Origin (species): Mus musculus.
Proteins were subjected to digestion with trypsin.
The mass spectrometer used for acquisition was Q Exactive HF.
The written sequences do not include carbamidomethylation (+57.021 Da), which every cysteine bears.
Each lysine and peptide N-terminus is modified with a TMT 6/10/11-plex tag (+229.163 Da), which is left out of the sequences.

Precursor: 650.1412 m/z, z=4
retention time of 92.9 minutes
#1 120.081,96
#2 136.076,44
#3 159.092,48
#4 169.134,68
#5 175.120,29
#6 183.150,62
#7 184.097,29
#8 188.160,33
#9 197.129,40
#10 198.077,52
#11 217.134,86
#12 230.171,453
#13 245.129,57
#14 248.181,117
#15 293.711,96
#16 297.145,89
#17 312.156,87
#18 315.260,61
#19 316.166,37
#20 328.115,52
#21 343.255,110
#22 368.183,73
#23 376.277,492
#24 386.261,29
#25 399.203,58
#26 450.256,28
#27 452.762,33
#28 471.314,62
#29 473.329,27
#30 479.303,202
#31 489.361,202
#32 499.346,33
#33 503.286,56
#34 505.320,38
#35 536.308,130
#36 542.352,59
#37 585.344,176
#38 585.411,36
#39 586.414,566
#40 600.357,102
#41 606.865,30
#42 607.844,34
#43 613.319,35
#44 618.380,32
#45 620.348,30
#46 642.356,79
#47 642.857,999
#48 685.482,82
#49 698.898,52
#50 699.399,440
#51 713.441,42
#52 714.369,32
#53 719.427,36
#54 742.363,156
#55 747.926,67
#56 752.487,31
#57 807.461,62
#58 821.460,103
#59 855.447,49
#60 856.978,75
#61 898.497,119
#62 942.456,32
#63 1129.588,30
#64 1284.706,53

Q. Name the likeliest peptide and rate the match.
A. ICPKPDDLPFATVVPLK
Chance of being right: 0.99

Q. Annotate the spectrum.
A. immonium F at 120.08, internal VP-CO at 169.13, internal VP at 197.13, internal PF-CO at 217.13, whole tag at 230.17, internal PF at 245.13, y3++ at 293.71, a1 at 315.26, internal PFA at 316.17, internal PDD at 328.12, b1 at 343.26, y1 at 376.28, b4++ at 479.30, y2 at 489.36, b2 at 503.29, b6++ at 585.34, y3 at 586.41, b7++ at 642.86, y4 at 685.48, b8++ at 699.40, b9++ at 747.93, b10++ at 821.46, b11++ at 856.98, b12-H2O++ at 898.50, b7 at 1284.71

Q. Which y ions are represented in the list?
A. y1, y2, y3 and y4.

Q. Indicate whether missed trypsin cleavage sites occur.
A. No missed cleavages.

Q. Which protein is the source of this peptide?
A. Beta-2-glycoprotein 1 (Apoh, Q01339), residues 22 to 38.

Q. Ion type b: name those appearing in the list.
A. b1, b2, b4, b6, b7, b8, b9, b10 and b11.